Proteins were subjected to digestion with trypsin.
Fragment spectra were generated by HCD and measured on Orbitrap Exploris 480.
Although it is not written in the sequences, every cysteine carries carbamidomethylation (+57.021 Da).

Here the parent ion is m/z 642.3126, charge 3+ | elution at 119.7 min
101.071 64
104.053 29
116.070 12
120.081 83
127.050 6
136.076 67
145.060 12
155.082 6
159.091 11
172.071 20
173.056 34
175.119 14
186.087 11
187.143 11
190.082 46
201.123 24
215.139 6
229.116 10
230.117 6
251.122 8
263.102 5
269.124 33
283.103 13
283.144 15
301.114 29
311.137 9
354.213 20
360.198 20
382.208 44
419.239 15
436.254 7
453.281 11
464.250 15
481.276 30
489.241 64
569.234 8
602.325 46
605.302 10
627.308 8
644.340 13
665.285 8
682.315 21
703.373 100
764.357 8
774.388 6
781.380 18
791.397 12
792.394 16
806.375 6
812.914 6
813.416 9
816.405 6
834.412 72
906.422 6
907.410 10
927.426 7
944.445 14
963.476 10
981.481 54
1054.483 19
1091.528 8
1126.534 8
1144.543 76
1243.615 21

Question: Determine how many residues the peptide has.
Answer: It contains 17 residues.

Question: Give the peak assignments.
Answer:
175.119 → y(1) +R
360.198 → y(3) +NA
489.241 → y(4) +E
602.325 → y(5) +I
703.373 → y(6) +T
834.412 → y(7) +M
981.481 → y(8) +F
1144.543 → y(9) +Y
1243.615 → y(10) +V
812.914 → y(14)(2+)
173.056 → b(2) +DG
301.114 → b(3) +Q
569.234 → b(6) +PGN
682.315 → b(7) +L
781.380 → b(8) +V
944.445 → b(9) +Y
816.405 → y(7)-18
963.476 → y(8)-18
1126.534 → y(9)-18
283.103 → b(3)-18
665.285 → b(7)-17
764.357 → b(8)-17
927.426 → b(9)-17
145.060 → a(2)
155.082 → int(PG)
172.071 → int(GN)
186.087 → int(GQ)
187.143 → int(TI-28)
215.139 → int(TI)
269.124 → int(PGN)
283.144 → int(YF-28)
311.137 → int(YF)
382.208 → int(PGNL)
481.276 → int(PGNLV)
644.340 → int(PGNLVY)
101.071 → Imm-Q
104.053 → Imm-M
120.081 → Imm-F
136.076 → Imm-Y
813.416 → y(14)(2+) isotope

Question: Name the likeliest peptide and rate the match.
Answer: DGQPGNLVYFMTIENAR
Confidence: 0.99
Runners-up: nothing close

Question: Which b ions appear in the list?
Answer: b2, b3, b6, b7, b8 and b9.

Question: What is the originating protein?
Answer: 3-hydroxyacyl-[acyl-carrier-protein] dehydratase FabZ (fabZ, Q1MH45, Rhizobium johnstonii), residues 86 to 102; number of other genes with the same peptide: 1.

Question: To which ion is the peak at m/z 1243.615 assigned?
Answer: The m/z 1243.615 peak is y(10), meaning the last 10 residues (VYFMTIENAR), charge 1+.